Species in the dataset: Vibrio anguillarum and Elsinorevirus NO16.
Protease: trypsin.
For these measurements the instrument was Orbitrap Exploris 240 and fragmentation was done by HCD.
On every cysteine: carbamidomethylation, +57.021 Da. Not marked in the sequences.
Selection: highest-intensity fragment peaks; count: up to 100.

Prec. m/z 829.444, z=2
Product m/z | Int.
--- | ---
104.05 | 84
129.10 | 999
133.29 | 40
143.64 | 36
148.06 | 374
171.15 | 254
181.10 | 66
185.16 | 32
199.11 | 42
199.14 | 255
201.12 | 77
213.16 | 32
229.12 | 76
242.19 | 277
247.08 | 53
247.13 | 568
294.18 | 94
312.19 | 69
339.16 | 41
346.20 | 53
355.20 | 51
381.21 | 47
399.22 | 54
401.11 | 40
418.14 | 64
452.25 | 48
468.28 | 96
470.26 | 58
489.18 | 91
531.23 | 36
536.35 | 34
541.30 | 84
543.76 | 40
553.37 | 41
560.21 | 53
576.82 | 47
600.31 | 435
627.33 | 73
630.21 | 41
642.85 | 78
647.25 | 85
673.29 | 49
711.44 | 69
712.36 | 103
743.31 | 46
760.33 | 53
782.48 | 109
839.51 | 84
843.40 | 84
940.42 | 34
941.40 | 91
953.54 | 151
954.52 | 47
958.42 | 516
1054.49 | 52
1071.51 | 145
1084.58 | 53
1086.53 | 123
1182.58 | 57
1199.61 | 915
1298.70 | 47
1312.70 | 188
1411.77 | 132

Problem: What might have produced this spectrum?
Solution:
  LKPTLSAAGNMDIVVE	0.99

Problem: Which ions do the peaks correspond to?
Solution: immonium M at 104.05, y1+ at 148.06, int(VV-CO) at 171.15, int(PT-H2O) at 181.10, int(IV-CO) at 185.16, int(PT) at 199.11, int(VV) at 199.14, int(LS) at 201.12, int(IV) at 213.16, y2-H2O+ at 229.12, b2+ at 242.19, int(MD) at 247.08, y2+ at 247.13, int(PTL-H2O) at 294.18, int(PTL) at 312.19, y3+ at 346.20, int(PTLS) at 399.22, int(GNMD) at 418.14, int(PTLSA) at 470.26, int(PTLSAA) at 541.30, b5+ at 553.37, b12++ at 600.31, b7+ at 711.44, b8+ at 782.48, b10+ at 953.54, b11+ at 1084.58, b12-NH3+ at 1182.58, b12+ at 1199.61, b13+ at 1312.70, b14+ at 1411.77

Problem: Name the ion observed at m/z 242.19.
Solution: Peak at m/z 242.19, assigned b2+: the first 2 residues (LK), charge 1+.

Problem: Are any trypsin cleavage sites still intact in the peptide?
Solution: There are none.